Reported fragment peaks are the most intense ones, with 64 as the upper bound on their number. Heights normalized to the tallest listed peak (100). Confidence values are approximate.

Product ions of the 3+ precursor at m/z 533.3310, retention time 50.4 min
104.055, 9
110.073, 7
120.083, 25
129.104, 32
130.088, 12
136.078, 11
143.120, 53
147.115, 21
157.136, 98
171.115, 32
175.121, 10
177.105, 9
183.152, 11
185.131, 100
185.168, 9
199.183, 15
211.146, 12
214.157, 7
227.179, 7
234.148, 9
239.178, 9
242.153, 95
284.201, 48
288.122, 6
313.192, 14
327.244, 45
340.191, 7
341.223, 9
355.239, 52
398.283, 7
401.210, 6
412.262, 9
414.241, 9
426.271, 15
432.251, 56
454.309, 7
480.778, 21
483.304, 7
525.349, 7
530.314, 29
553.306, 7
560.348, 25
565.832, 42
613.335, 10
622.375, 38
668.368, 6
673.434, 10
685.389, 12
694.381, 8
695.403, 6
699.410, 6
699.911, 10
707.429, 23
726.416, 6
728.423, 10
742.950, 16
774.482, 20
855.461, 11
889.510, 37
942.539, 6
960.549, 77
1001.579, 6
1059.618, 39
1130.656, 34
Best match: IAGIIAVADTIKPTSK (confidence 0.99)
PTMs: none
Intensity explained: 79%
Cleavages seen: 14 of 15
Labelled peaks: 147.115 -> y1, 234.148 -> y2, 432.251 -> y4, 560.348 -> y5, 673.434 -> y6, 774.482 -> y7, 889.510 -> y8, 960.549 -> y9, 480.778 -> y9²⁺, 1059.618 -> y10, 530.314 -> y10²⁺, 1130.656 -> y11, 565.832 -> y11²⁺, 622.375 -> y12²⁺, 707.429 -> y14²⁺, 742.950 -> y15²⁺, 185.131 -> b2, 242.153 -> b3, 355.239 -> b4, 129.104 -> y1-H2O, 130.088 -> y1-NH3, 414.241 -> y4-H2O, 942.539 -> y9-H2O, 157.136 -> a2, 214.157 -> a3, 327.244 -> a4, 143.120 -> int(GI-CO), 171.115 -> int(GI), 199.183 -> int(II-CO), 227.179 -> int(II), 284.201 -> int(GII), 288.122 -> int(ADT), 401.210 -> int(ADTI)

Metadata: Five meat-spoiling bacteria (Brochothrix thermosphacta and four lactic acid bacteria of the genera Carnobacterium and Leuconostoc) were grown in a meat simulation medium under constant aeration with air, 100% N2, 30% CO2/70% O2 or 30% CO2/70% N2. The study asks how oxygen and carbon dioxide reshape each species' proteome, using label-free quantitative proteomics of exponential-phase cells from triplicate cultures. Recorded for this sample: material: bacterial cells; medium: meat simulation medium; time: exponential growth phase. The proteins had been digested by trypsin. Measured on Q Exactive HF-X (HCD).